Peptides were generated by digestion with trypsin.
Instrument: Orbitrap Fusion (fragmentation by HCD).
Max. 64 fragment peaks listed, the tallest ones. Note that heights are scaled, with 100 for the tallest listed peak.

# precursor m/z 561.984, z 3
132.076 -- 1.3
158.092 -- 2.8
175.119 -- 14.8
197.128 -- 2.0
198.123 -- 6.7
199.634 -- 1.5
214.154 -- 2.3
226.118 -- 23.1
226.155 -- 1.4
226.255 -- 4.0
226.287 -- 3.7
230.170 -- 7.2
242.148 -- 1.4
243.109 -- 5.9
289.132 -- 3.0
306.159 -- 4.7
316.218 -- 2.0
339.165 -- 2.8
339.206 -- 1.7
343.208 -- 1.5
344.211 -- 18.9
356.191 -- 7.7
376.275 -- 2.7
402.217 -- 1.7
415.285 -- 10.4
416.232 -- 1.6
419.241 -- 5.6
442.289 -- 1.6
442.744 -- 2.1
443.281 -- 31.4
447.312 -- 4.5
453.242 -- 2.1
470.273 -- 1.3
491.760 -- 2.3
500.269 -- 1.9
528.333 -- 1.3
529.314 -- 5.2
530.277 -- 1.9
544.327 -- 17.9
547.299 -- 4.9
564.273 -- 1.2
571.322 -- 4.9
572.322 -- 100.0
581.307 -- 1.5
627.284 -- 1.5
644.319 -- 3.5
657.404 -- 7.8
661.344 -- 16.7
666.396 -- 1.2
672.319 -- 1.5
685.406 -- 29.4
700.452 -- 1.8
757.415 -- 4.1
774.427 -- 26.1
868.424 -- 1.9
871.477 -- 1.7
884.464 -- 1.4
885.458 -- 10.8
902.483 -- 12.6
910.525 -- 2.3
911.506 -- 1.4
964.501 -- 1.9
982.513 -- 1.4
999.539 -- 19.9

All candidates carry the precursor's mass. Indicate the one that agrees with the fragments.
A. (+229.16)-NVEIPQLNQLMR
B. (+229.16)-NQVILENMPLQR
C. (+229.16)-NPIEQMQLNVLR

A, (+229.16)-NVEIPQLNQLMR. Totals of matched b and y ions: 14 for A, 2 for B and 2 for C.

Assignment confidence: 0.99
Peak assignments: 158.09 [y1-NH3], 175.12 [y1], 198.12 [internal-PQ-CO], 214.15 [internal-QL-CO], 226.12 [internal-PQ], 230.17 [whole tag], 242.15 [internal-QL], 243.11 [internal-NQ], 289.13 [y2-NH3], 306.16 [y2], 316.22 [a1], 344.21 [b1], 356.19 [internal-QLN], 402.22 [y3-NH3], 415.29 [a2], 419.24 [y3], 443.28 [b2], 453.24 [internal-PQLN], 491.76 [y8-NH3++], 500.27 [y8++], 530.28 [y4-NH3], 544.33 [a3], 547.30 [y4], 572.32 [b3], 581.31 [internal-PQLNQ], 644.32 [y5-NH3], 661.34 [y5], 685.41 [b4], 774.43 [y6], 885.46 [y7-NH3], 902.48 [y7], 910.53 [b6], 982.51 [y8-NH3], 999.54 [y8]